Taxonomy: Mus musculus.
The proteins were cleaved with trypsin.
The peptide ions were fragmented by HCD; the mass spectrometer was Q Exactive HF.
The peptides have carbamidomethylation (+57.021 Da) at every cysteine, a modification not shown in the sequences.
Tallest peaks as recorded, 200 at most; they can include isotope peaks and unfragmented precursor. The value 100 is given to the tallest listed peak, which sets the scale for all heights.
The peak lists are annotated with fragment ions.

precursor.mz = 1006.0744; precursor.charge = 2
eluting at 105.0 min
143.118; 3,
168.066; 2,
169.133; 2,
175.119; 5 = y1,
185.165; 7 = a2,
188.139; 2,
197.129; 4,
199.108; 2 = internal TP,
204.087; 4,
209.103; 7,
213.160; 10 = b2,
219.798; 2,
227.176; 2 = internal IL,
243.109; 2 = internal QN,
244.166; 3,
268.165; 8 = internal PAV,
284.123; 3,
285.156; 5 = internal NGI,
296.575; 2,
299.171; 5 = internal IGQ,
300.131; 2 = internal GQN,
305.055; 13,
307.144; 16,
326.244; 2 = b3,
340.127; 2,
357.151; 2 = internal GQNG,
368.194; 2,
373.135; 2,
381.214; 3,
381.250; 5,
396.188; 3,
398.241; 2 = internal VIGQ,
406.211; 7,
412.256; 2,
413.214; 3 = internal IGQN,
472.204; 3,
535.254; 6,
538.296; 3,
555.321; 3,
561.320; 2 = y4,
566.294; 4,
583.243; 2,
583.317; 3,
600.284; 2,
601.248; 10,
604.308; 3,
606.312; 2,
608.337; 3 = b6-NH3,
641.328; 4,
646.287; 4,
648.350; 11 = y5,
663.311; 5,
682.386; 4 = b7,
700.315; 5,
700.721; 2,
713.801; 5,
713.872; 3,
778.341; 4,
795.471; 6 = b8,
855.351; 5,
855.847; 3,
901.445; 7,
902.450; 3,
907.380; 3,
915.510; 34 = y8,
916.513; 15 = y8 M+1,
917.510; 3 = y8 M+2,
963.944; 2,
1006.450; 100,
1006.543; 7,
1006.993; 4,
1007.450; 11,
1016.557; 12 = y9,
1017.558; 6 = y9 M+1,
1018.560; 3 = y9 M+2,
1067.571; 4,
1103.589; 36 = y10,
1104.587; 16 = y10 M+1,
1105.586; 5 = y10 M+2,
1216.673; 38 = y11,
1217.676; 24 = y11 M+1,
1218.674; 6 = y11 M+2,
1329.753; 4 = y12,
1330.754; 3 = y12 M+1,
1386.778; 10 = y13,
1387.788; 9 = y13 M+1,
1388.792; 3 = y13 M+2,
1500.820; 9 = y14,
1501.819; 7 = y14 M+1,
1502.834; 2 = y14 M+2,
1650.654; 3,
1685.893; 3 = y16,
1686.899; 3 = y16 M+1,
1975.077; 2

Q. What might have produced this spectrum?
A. LVIGQNGILSTPAVSCIIR - 99%

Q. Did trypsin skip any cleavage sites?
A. The peptide contains none.

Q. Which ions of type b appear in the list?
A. b2, b3, b7 and b8.

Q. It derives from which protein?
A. Phosphoglucomutase-1 (Pgm1, Q9D0F9), residues 86 to 104.

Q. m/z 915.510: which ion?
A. m/z 915.510 represents y8, namely the last 8 residues (PAVSCIIR), charge 1+.